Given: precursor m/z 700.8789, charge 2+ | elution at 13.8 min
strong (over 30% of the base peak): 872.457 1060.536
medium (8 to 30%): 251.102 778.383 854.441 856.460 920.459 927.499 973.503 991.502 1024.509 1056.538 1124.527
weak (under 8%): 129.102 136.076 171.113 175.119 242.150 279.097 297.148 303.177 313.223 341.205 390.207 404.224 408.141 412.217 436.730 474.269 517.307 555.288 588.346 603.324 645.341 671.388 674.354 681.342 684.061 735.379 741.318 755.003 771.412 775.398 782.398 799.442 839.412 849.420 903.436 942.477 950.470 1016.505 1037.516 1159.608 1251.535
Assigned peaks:
m/z 175.119: y(1) +R
m/z 303.177: y(2) +Q
m/z 390.207: y(3) +S
m/z 603.324: y(5) +NV
m/z 674.354: y(6) +A
m/z 775.398: y(7) +T
m/z 872.457: y(8) +P
m/z 436.730: y(8)++
m/z 973.503: y(9) +T
m/z 1060.536: y(10) +S
m/z 1159.608: y(11) +V
m/z 171.113: b(2) +IG
m/z 242.150: b(3) +A
m/z 854.441: y(8)-H2O
Sequence: IGAVSTPTANVSQR
ID confidence: near certain, 99%
Modifications: none; Elemental formula: C58H101N19O21; Monoisotopic mass: 1399.7419 Da; Error: +0.9 ppm; Backbone bonds with an ion: 11 of 13; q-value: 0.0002; Taxon: Chlamydomonas reinhardtii; Precursor neutral mass: 1399.743 Da; Order not shown by the fragments: I1-G2, N10-V11

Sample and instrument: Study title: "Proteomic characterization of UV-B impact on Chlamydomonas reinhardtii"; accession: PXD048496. Material from Chlamydomonas reinhardtii was analysed. The sample: material: cells, membrane-enriched pellet; treatment: UV-B; time: 16 h; medium: High Salt Medium. The protease used was trypsin. Measurements were performed with Q Exactive HF as the instrument.